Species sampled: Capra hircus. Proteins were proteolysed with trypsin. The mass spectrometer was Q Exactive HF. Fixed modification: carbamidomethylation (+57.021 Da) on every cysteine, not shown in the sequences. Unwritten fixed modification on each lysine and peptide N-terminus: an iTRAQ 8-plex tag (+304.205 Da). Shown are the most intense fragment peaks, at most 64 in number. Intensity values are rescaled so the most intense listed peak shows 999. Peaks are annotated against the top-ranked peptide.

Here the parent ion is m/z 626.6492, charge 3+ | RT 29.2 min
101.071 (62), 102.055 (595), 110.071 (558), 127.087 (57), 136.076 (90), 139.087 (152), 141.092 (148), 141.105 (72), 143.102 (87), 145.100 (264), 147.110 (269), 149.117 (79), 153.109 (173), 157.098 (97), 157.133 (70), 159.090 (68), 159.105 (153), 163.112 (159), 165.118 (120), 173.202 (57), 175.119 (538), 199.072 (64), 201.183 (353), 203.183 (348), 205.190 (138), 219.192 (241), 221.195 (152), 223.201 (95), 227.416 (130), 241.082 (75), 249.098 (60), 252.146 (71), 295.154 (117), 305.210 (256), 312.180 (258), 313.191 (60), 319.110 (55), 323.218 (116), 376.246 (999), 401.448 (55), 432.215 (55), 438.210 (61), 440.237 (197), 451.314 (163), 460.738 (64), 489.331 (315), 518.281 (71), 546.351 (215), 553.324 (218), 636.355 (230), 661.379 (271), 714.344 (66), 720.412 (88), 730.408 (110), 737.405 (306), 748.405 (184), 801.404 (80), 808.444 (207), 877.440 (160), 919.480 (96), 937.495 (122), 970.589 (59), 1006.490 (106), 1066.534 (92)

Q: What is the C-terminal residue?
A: Arginine, written R.

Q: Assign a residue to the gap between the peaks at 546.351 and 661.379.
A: Gap of 115.028 observed, consistent with residue mass 115.027 for asparagine (N) with deamidation.

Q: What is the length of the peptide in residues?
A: 14 residues long.

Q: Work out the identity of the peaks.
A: imm Q (101.071); imm E (102.055); imm H (110.071); y1 (175.119); y2-NH3 (295.154); tag ion (305.210); y2 (312.180); b1 (376.246); y3 (440.237); b2 (489.331); b3 (546.351); y4 (553.324); y5-CH4SO (636.355); b4 (661.379); a5 (720.412); b5-H2O (730.408); y6-CH4SO (737.405); b5 (748.405); y6 (801.404); b6 (877.440); b7 (1006.490)

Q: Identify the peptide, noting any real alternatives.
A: ALGN[Deamidated]SEEATM[Oxidation]LQHR (prob. 0.99)